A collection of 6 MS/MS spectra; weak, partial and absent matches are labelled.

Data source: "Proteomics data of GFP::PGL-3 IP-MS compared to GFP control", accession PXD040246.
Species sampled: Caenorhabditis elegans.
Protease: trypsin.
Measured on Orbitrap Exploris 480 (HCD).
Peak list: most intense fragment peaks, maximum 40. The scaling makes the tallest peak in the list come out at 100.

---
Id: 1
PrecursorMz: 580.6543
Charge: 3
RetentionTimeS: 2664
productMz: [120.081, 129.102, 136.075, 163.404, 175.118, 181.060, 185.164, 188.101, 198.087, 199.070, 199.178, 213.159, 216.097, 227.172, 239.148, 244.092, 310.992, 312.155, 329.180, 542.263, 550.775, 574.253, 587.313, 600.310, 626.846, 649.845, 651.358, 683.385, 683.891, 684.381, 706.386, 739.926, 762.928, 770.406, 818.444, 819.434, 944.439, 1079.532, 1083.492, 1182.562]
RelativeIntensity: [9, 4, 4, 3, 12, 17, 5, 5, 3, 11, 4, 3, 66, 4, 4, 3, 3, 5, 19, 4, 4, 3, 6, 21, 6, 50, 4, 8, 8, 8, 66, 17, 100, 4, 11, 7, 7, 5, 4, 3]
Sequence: SQLLVVRPEMPSS(fo)LR - tentative, 45% / SQLLVVRPEMPS(fo)SLR - tentative, 45%
Too few site-determining ions to place the modification firmly.
Fragment annotation (top candidate): y1 (175.118), LV-CO internal (185.164), a2 (188.101), b2-H2O (198.087), b2-NH3 (199.070), LL-CO internal (199.178), LV internal (213.159), b2 (216.097), LL internal (227.172), b3-NH3 (312.155), b3 (329.180), y9-NH3^2 (542.263), y9^2 (550.775), y5 (587.313), y10^2 (600.310), y11^2 (649.845), y12^2 (706.386), y13^2 (762.928), y14-NH3^2 (818.444), y8 (944.439)

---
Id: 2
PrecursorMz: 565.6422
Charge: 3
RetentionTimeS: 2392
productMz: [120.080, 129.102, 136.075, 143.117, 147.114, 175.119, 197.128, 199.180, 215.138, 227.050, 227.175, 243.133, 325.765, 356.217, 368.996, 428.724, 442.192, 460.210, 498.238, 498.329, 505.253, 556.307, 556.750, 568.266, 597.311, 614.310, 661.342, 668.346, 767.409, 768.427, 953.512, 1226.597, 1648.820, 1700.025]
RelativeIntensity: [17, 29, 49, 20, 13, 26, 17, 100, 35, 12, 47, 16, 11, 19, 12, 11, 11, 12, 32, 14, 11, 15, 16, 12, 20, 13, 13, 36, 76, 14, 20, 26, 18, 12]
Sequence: IIEIN(deam)GTSVVAVAHDR - fairly confident, 90%
Fragment annotation: y1 (175.119), a2 (199.180), IE-CO internal (215.138), b2 (227.175), IE internal (243.133), b3 (356.217), y4 (498.238), y5 (597.311), y13-H2O^2 (661.342), y6 (668.346), y7 (767.409), y9 (953.512), y12 (1226.597)

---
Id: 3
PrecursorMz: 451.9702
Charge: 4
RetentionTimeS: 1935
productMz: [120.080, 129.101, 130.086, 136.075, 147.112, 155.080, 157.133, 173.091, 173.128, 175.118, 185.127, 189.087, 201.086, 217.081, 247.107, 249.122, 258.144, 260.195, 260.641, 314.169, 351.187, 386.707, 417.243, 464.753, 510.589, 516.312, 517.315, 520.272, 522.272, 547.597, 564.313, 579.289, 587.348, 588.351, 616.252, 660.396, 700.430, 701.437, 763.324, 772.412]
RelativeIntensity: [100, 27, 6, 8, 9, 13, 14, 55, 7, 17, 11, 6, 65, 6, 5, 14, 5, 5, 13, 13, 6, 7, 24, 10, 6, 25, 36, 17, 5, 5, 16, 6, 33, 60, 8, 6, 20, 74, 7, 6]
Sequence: FENEKNN(deam)GVAHFLER - fairly confident, 85% / FENEKN(deam)NGVAHFLER - doubtful, 10%
Too few site-determining ions to place the modification firmly.
Fragment annotation (top candidate): immonium F (120.080), y1 (175.118), a2 (249.122), y6^3 (258.144), y5^2 (351.187), y6^2 (386.707), y3 (417.243), y8^2 (464.753), y9^2 (522.272), y4 (564.313), y10^2 (579.289), y6 (772.412)

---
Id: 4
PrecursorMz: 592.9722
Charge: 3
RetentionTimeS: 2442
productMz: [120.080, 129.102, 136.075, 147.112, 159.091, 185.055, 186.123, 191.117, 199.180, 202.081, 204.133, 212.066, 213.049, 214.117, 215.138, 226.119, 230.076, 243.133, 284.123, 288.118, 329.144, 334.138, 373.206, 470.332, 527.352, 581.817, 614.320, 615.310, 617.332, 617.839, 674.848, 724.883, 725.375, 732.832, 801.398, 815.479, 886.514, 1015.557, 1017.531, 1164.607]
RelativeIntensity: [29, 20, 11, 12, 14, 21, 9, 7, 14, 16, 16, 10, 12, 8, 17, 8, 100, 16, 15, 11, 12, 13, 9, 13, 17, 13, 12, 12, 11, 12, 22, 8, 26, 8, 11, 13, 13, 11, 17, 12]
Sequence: DNVVNAFDSC(cam)K(cam)PLLK - tentative, 50% / DNVVNAFD(cam)SC(cam)KPLLK - doubtful, 15%
Too few site-determining ions to place the modification firmly.
Fragment annotation (top candidate): immonium F (120.080), y1-H2O (129.102), y1 (147.112), NV-CO internal (186.123), a2 (202.081), b2-H2O (212.066), b2-NH3 (213.049), NV internal (214.117), b2 (230.076), b3 (329.144), AFD internal (334.138), y4 (470.332), y12^2 (724.883), y6 (815.479), y8 (1017.531), y9 (1164.607)

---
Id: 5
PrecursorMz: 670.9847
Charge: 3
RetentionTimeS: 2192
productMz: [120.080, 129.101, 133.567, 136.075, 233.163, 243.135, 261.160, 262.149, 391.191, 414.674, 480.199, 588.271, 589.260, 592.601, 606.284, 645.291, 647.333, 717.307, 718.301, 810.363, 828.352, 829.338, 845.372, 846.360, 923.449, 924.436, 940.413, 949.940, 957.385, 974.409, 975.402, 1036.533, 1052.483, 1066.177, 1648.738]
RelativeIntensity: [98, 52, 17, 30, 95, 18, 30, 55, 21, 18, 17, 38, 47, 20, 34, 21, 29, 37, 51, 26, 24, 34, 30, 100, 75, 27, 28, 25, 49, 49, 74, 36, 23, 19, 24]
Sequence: IFEKEFELEQEN(-nh3)TESR - doubtful, 35%
Fragment annotation: immonium F (120.080), a2 (233.163), EL internal (243.135), b2 (261.160), y2 (262.149), y3 (391.191), y7-H2O^2 (414.674), y5 (589.260), b5 (647.333), y6 (718.301), y7-H2O (828.352), y7-NH3 (829.338), y7 (846.360), b7 (923.449), y15-H2O^2 (940.413), y8-H2O (957.385), y8 (975.402), b8 (1036.533)

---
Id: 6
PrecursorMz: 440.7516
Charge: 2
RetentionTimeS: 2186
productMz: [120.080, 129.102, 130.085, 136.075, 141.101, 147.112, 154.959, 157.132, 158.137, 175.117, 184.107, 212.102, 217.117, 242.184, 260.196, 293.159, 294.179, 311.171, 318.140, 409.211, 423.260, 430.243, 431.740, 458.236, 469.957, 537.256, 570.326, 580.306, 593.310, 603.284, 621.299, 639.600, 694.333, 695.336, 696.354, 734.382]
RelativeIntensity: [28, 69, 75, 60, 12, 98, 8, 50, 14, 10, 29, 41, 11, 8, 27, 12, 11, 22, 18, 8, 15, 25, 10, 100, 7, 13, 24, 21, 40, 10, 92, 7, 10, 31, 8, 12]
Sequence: QT(-h2o)VFYLK - fairly confident, 85%
Fragment annotation: immonium F (120.080), y1-H2O (129.102), y1-NH3 (130.085), immonium Y (136.075), y1 (147.112), a2 (184.107), b2 (212.102), y2-H2O (242.184), y2 (260.196), b3-H2O (293.159), b3 (311.171), y3 (423.260), a4 (430.243), precursor-H2O^2 (431.740), b4 (458.236), y4 (570.326), b5-H2O (603.284), b5 (621.299), b6 (734.382)